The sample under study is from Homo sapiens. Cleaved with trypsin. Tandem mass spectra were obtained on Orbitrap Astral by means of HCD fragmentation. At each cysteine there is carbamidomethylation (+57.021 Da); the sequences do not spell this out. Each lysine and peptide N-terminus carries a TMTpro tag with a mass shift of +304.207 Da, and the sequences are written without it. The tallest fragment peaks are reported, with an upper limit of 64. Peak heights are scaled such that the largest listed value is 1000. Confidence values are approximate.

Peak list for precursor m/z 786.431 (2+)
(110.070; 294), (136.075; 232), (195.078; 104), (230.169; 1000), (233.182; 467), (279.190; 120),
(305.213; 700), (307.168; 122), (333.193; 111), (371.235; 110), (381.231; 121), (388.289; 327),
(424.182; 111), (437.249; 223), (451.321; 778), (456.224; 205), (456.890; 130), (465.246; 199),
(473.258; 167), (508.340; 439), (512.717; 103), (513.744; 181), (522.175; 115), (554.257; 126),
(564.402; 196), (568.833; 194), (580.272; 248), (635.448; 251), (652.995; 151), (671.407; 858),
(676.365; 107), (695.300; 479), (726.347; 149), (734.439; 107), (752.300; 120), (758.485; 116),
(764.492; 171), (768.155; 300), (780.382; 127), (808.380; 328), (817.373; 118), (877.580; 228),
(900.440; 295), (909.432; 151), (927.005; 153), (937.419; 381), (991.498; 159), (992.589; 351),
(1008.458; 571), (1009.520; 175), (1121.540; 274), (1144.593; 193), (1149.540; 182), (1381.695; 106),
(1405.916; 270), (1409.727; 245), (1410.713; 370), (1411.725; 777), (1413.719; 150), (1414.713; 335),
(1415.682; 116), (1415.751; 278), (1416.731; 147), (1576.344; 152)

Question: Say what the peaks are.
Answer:
- 451.321: y1 +K
- 564.402: y2 +L
- 635.448: y3 +A
- 764.492: y4 +E
- 877.580: y5 +L
- 992.589: y6 +D
- 465.246: b1 +C
- 580.272: b2 +D
- 695.300: b3 +D
- 808.380: b4 +L
- 937.419: b5 +E
- 1008.458: b6 +A
- 1121.540: b7 +L
- 437.249: a1
- 909.432: a5
- 305.213: intact tag

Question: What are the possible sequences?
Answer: CDDLEALK
Confidence: 0.99

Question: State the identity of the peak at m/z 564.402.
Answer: m/z 564.402, ion y2, the last 2 residues (LK), charge 1+.

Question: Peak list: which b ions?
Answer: b1, b2, b3, b4, b5, b6 and b7.

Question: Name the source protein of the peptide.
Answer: Integrin beta-1 (ITGB1, P05556), residues 64 to 71.